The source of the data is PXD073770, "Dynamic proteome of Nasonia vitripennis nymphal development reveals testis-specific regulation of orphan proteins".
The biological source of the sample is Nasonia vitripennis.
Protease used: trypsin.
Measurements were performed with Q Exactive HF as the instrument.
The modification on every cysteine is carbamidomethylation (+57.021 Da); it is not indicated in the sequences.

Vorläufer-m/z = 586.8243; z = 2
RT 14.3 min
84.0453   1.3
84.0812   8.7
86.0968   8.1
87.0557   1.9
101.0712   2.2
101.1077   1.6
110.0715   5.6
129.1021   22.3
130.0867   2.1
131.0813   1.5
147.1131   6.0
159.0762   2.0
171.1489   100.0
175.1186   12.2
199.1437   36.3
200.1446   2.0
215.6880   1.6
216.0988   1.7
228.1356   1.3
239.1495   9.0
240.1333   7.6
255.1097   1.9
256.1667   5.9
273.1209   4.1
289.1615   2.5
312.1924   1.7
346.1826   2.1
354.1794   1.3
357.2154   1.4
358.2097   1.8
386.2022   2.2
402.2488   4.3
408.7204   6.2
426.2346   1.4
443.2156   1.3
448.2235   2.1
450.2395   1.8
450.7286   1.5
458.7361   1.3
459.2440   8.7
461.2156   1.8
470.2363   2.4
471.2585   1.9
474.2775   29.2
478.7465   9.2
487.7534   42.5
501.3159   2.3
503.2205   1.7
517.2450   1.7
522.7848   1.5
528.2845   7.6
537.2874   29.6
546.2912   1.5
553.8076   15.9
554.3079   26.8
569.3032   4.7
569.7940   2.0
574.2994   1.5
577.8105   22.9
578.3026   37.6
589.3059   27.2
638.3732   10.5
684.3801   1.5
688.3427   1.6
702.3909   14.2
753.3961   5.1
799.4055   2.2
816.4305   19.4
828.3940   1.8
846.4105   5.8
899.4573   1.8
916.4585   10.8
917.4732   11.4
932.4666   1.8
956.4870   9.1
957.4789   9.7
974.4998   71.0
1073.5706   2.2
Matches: {"VVGTNIDGNRK": "99%"}
Modified residues: none
Formula: C48H85N17O17
Precursor error: +2.7 ppm
Share of listed intensity explained: 78%
Backbone bonds with an ion: 8 of 10
Protein: Small ribosomal subunit protein uS13 (A0A7M7QJM0)
Protein positions: 15-25
Protein's organism: Nasonia vitripennis
Order not shown by the fragments: G8-R10
Explained peaks: y1 (147.11); y4 (474.28); y5 (589.31); y6 (702.39); y7 (816.43); y7++ (408.72); y8 (917.47); y8++ (459.24); y9 (974.50); y9++ (487.75); y10 (1073.57); y10++ (537.29); b2 (199.14); b3 (256.17); b4 (357.22); b5 (471.26); y1-H2O (129.10); y1-NH3 (130.09); y6-H2O (684.38); y7-NH3 (799.41); y8-H2O (899.46); y8-H2O++ (450.24); y8-NH3++ (450.73); y9-H2O (956.49); y9-NH3 (957.48); y9-H2O++ (478.75); y10-H2O++ (528.28); a2 (171.15); parent-H2O++ (577.81); parent-NH3++ (578.30); GT-CO internal (131.08); GT internal (159.08); TN internal (216.10); NI internal (228.14); GTN-H2O internal (255.11); GTN internal (273.12); GTNI internal (386.20); imm. K-NH3 (84.08); imm. L/I (86.10); imm. N (87.06); imm. K (101.11); b2 13C (200.14)